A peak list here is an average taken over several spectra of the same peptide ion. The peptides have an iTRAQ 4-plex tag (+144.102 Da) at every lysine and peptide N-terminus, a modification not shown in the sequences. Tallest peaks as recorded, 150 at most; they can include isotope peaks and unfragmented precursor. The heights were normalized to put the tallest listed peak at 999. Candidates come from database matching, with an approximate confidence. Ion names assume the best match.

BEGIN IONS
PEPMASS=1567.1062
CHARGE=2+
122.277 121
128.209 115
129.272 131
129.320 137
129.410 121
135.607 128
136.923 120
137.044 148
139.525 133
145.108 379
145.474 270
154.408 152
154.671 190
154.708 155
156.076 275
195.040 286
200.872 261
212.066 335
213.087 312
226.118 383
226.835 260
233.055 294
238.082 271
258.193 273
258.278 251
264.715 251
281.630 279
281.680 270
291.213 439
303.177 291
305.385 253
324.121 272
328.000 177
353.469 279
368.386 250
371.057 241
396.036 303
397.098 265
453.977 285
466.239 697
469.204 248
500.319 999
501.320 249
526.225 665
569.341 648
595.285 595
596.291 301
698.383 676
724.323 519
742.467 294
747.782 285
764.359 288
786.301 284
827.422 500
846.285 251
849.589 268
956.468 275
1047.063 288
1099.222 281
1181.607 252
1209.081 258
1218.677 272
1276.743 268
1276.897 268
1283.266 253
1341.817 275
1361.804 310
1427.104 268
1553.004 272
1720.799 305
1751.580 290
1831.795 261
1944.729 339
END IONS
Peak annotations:
ion	m/z
y2	303.177
y3	466.239
y4	595.285
y5	724.323
y13	1751.580
b1	258.193
b3	500.319
b4-H3PO4	569.341
b5-H3PO4	698.383
b6-H3PO4	827.422
b7-H3PO4	956.468
tag ion	145.108
b3 M+1	501.320
y4 M+1	596.291
Top candidate: IIES[Phospho]EEETNINS[Phospho]DDEEEEEEYQR
Probability correct: 0.75
Other candidates: IIES[Phospho]EEET[Phospho]NINSDDEEEEEEYQR, probability 0.25

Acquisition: Sample source (organism): Plasmodium falciparum. Fragmentation = HCD.